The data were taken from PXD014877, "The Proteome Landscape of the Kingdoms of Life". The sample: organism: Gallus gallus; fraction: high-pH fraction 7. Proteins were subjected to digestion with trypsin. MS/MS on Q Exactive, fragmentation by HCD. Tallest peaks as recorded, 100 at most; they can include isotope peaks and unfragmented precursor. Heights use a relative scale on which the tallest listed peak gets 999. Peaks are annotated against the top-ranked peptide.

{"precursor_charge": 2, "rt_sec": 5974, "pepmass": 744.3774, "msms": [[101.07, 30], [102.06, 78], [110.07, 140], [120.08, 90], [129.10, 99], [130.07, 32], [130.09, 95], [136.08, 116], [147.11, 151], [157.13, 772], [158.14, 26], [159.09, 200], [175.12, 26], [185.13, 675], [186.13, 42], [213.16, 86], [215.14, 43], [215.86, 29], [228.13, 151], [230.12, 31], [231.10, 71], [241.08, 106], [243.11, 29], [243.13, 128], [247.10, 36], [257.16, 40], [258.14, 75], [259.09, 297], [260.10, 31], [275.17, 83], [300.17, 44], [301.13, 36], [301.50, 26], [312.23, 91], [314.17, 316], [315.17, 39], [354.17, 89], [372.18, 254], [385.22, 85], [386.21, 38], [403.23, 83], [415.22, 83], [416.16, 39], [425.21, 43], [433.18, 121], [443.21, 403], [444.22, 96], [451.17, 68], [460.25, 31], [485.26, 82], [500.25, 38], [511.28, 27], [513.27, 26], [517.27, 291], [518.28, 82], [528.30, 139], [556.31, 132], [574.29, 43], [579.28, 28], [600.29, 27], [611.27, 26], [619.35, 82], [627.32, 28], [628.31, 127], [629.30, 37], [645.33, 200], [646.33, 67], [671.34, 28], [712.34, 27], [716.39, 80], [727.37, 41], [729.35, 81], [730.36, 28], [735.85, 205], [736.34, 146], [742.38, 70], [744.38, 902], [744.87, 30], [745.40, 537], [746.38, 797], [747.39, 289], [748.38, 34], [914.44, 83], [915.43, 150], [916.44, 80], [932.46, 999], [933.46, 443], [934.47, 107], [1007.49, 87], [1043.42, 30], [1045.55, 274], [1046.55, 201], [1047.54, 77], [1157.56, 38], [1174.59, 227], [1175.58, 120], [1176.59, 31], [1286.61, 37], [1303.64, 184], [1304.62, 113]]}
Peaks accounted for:
147.11 → y1
275.17 → y2
403.23 → y3
517.27 → y4
645.33 → y5
746.38 → y6
932.46 → y7
1045.55 → y8
1174.59 → y9
1303.64 → y10
185.13 → b2
314.17 → b3
443.21 → b4
556.31 → b5
742.38 → b6
129.10 → y1-H2O
130.09 → y1-NH3
257.16 → y2-H2O
258.14 → y2-NH3
385.22 → y3-H2O
386.21 → y3-NH3
500.25 → y4-NH3
628.31 → y5-NH3
729.35 → y6-NH3
914.44 → y7-H2O
915.43 → y7-NH3
1157.56 → y9-NH3
579.28 → y9-NH3 2+
1286.61 → y10-NH3
425.21 → b4-H2O
157.13 → a2
415.22 → a4
528.30 → a5
744.38 → precursor 2+
215.14 → int(LE-CO)
231.10 → int(EE-CO)
241.08 → int(EE-H2O)
243.11 → int(QN)
243.13 → int(LE)
259.09 → int(EE)
300.17 → int(LW)
354.17 → int(LEE-H2O)
372.18 → int(LEE)
101.07 → immonium Q
102.06 → immonium E
159.09 → immonium W
158.14 → a2 iso1
186.13 → b2 iso1
260.10 → int(EE) iso1
315.17 → b3 iso1
444.22 → b4 iso1
518.28 → y4 iso1
730.36 → y6-NH3 iso1
747.39 → y6 iso1
916.44 → y7-NH3 iso1
933.46 → y7 iso1
934.47 → y7 iso2
1046.55 → y8 iso1
1175.58 → y9 iso1
1176.59 → y9 iso2
Best match: ALEELWTQNQQK - high
PTMs: none | Precursor error: -0.9 ppm | Intensity explained: 78% | Bonds covered: 10 of 11 | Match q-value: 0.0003 | From protein: DnaJ heat shock protein family (Hsp40) member C1 (DNAJC1, A0A8V0XW42) | Location: 478-489 | Precursor neutral mass: 1486.740 Da | Residues the ladder does not order: A1-L2